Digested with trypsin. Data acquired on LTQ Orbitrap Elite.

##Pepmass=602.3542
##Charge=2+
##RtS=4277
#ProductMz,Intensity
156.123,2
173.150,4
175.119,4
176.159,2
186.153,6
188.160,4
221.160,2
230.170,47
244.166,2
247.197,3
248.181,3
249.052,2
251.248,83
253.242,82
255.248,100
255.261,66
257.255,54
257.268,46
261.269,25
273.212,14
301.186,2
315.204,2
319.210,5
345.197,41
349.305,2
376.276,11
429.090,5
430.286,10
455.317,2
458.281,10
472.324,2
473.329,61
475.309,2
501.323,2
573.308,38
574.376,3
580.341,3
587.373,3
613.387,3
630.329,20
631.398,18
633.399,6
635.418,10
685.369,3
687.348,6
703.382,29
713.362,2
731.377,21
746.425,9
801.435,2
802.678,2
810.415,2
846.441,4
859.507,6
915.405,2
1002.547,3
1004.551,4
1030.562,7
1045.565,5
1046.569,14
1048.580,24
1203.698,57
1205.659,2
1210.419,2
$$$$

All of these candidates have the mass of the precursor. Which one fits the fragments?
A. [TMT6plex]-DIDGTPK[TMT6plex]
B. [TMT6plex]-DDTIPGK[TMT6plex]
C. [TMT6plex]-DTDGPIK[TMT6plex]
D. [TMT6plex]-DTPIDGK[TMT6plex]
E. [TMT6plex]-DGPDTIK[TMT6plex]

Candidate A. Matched b and y ions stand at 11 for A, 3 for B, 3 for C, 3 for D and 3 for E.

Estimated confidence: 99%
Labelled peaks:
376.28 y1+
473.33 y2+
574.38 y3+
631.40 y4+
746.43 y5+
859.51 y6+
345.20 b1+
458.28 b2+
573.31 b3+
630.33 b4+
731.38 b5+
455.32 y2-H2O+
613.39 y4-H2O+
713.36 b5-H2O+
810.42 b6-H2O+
430.29 a2+
703.38 a5+
1203.70 prec+
230.17 tag ion